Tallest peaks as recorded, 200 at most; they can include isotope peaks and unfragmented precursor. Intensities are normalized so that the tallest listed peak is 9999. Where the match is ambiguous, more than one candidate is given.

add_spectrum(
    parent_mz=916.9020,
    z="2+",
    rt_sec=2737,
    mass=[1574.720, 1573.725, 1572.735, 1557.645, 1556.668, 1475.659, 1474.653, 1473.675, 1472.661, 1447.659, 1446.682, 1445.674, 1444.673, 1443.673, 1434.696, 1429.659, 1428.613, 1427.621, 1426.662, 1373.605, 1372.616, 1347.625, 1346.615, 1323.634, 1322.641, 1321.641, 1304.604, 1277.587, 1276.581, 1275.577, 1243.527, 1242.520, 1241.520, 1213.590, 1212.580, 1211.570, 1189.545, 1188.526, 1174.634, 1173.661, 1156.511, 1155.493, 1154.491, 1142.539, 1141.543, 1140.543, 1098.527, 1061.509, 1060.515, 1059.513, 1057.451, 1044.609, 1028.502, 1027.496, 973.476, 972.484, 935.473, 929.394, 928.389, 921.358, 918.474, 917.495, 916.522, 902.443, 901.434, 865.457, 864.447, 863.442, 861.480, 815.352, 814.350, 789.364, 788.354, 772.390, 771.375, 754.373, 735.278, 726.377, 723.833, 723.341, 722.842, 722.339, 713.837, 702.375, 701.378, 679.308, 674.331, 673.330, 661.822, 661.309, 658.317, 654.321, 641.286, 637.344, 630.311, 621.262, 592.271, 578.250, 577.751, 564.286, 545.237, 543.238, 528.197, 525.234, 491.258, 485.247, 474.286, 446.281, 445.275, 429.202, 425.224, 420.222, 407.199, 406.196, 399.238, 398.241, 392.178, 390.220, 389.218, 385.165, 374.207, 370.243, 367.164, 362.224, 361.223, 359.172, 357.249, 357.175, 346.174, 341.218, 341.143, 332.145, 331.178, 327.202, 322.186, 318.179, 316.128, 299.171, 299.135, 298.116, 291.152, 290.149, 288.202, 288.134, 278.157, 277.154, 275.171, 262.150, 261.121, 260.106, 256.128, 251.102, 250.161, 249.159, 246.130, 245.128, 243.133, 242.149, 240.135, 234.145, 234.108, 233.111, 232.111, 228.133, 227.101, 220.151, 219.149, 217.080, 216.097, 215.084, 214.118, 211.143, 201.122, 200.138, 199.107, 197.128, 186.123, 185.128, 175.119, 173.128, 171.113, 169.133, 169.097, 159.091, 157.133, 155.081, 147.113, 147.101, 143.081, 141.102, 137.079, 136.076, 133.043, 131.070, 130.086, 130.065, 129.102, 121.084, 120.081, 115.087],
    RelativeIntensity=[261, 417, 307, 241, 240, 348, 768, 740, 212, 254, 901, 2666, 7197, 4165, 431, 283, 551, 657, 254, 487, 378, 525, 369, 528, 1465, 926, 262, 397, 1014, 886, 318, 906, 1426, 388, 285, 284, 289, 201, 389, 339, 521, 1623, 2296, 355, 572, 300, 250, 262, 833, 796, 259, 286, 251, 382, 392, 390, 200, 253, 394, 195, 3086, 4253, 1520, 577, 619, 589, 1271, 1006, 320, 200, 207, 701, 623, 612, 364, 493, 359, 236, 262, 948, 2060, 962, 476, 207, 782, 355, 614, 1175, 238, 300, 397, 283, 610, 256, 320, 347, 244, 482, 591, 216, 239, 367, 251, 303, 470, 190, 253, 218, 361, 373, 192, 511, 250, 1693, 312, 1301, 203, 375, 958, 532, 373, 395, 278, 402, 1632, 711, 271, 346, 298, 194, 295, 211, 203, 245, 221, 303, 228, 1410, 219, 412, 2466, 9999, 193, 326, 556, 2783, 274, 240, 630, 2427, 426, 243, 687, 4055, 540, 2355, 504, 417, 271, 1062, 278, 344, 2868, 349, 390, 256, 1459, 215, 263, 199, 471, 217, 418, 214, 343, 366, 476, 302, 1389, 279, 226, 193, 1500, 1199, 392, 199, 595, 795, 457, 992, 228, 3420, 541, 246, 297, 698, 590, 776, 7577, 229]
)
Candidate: YLEWSPENC(cam)YAWSK 99%
Mods: carbamidomethylation on C9 | Formula: C85H113N19O25S | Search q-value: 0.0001 | Measured neutral mass: 1831.789 Da | Order not fixed by the main ion series: Y1-L2
Annotation:
249.159: a2
136.076: Y immonium
277.154: b2
1154.491: y9
406.196: b3
1155.493: y9 isotope
1241.520: y10
159.091: W immonium
234.145: y2
1242.520: y10 isotope
250.161: a2 isotope
1427.621: y11
147.113: y1
577.751: y9 2+
129.102: y1-H2O
278.157: b2 isotope
1428.613: y11 isotope
133.043: C(cam) immonium
420.222: y3
578.250: y9 2+ isotope
491.258: y4
928.389: y7
735.278: int(PENC(cam)YA)
679.308: b5
621.262: y10 2+
1243.527: y10 2nd isotope
130.086: y1-NH3
341.143: int(PEN)
654.321: y5
1057.451: y8
929.394: y7 isotope
407.199: b3 isotope
592.271: b4
1556.668: y12
137.079: Y immonium isotope
814.350: y6
815.352: y6 isotope

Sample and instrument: The origin of the sample is Arabidopsis thaliana. The study looks for proteins that interact with QQS in Arabidopsis anthers at flower stages 12-15. Anthers from plants overexpressing tagged QQS (35S:QQS-Flag or 35S:QQS-GFP) and from wild type were immunoprecipitated with anti-FLAG or anti-GFP and analysed by MS. Wild type serves as the background control for each tag. Anthers at flower stages 12-15 were collected; proteins were immunoprecipitated via the FLAG or GFP tag and analysed by LC-MS/MS on an LTQ instrument. Sample conditions: material: anthers; time: flower stage 12-15; genotype: QQS overexpression (35S:QQS-GFP); extract: anti-GFP immunoprecipitation. Protease: trypsin. Setup: LTQ, HCD.